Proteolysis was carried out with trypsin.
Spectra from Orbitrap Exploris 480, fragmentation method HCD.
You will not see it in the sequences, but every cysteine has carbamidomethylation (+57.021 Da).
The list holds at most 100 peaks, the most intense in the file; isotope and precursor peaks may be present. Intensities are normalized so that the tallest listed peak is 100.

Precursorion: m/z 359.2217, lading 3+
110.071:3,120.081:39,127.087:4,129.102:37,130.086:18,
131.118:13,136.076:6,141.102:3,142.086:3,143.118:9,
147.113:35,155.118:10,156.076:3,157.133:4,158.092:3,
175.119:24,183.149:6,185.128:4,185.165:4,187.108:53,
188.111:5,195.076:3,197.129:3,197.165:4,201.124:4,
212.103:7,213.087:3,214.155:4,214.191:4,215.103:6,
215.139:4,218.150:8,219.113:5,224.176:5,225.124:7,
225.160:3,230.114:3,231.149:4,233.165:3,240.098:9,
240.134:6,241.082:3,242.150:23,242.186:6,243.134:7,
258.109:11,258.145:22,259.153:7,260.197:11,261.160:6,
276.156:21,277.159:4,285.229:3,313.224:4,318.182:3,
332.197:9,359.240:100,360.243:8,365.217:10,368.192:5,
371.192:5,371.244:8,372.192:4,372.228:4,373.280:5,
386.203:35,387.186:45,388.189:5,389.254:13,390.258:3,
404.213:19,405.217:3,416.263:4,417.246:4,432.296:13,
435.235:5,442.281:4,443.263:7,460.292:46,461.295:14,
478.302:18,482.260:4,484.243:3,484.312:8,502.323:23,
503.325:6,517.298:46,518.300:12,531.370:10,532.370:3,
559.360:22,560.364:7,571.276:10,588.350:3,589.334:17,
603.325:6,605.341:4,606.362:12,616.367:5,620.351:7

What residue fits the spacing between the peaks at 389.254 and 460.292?
The distance between the peaks is 71.038, which fits the residue mass of alanine (A), 71.037.

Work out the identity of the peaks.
{"460.292": "b4", "517.298": "y4", "387.186": "y3-NH3", "120.081": "imm F", "129.102": "y1-H2O", "147.113": "y1", "386.203": "y3-H2O", "242.150": "internal-IQ", "258.145": "y2-H2O", "559.360": "b5", "276.156": "y2", "404.213": "y3", "130.086": "y1-NH3", "461.295": "b4 13C", "432.296": "a4", "389.254": "b3", "518.300": "y4 13C", "258.109": "internal-QE", "240.098": "internal-QE-H2O", "332.197": "internal-LFA", "371.244": "b3-H2O", "560.364": "b5 13C", "443.263": "b4-NH3", "259.153": "y4 2+", "261.160": "internal-LF", "242.186": "b2", "388.189": "y3-NH3 13C", "371.192": "internal-IQE", "616.367": "y5", "224.176": "b2-H2O", "219.113": "internal-FA", "442.281": "b4-H2O", "372.228": "b3-NH3", "214.191": "a2", "214.155": "internal-IQ-CO", "277.159": "y2 13C", "318.182": "internal-FAV", "225.160": "b2-NH3", "230.114": "internal-QE-CO", "390.258": "b3 13C", "233.165": "internal-LF-CO", "405.217": "y3 13C"}

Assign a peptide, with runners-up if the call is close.
KLFAVIQEK
Confidence: high, 99%

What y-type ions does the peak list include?
y1, y2, y3, y4 and y5.

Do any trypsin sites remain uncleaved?
1, on the C-terminal side of K1.

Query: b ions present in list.
b2, b3, b4 and b5.